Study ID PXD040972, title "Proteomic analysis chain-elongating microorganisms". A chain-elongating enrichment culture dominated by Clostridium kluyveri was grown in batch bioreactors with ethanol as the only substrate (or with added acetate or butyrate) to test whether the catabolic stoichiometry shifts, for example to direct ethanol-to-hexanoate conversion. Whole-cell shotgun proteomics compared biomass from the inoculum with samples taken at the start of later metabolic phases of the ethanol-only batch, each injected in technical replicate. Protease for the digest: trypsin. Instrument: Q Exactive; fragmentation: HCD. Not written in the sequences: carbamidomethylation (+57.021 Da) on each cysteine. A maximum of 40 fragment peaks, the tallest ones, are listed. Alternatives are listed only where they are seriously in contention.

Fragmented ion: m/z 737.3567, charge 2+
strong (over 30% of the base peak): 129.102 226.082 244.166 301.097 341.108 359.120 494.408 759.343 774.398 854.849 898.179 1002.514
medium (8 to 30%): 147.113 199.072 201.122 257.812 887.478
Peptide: ENDIDLSDKEAPK (99%)
Elemental formula: C61H100N16O26; Calculated monoisotopic mass: 1472.6995 Da; Precursor mass error: -0.4 ppm; Backbone bonds with an ion: 6 of 12; Precursor neutral mass: 1472.699 Da
Matched peaks: y1-H2O = 129.102 | y1 = 147.113 | int. LS = 201.122 | b2-H2O = 226.082 | y2 = 244.166 | b3-H2O = 341.108 | b3 = 359.120 | y7 = 774.398 | y8 = 887.478 | y9 = 1002.514